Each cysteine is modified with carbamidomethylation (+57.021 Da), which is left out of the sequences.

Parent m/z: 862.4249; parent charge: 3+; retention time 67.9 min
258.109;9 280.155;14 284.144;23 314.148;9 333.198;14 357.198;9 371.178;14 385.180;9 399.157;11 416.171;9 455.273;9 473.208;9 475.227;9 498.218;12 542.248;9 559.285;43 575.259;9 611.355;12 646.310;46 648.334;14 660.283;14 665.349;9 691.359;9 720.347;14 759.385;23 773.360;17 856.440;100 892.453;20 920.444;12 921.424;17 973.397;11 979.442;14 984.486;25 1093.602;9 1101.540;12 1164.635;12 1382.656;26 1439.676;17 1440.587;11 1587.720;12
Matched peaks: y3 +ASR (333.198), y5 +PE (559.285), y5++ (280.155), y6 +S (646.310), y7 +L (759.385), y8 +P (856.440), y9 +Q (984.486), y13 (1382.656), y14 +G (1439.676), y14++ (720.347), y5-NH3 (542.248), y17-H2O++ (921.424), b6-H2O (611.355), int(PCI) (371.178), int(PGED) (399.157), int(PCIFG) (575.259), int(PASFPC) (660.283)
Suggested sequence: LLPASFPCIFGPGEDQPLSPEASR
Confidence: 90%
Not ruled out: n/a
Mods: only the fixed ones
Molecular formula: C116H177N29O36S
Calculated monoisotopic mass: 2584.2632 Da
Share of listed intensity explained: 61%
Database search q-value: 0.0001
Order taken from the database: L1-F10, P12-D15, P20-E21, A22-R24

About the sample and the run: The digestion used trypsin.